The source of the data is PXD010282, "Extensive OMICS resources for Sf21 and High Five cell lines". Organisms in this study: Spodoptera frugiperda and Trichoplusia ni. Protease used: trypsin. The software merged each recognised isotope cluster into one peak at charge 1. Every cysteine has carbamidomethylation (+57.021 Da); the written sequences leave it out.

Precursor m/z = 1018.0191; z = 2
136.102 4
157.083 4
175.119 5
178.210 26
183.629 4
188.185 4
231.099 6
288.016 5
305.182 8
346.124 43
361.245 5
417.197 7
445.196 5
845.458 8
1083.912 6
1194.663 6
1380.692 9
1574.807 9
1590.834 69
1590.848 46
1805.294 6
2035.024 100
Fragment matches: y3 +SAK (305.182), y13 (1380.692), y15 +PL (1590.848), y16^2 +V (845.458), b2 +TE (231.099), b3 +D (346.124), b4 +V (445.196), a4 (417.197), precursor (2035.024)
Peptide: TEDVPLGEQTVAQVLQSAK with a sodium ion in place of a proton (+21.982 Da) (unlocalised)
Chance of being right: 40%
Alternative assignments: none
Neutral mass: 2034.024 Da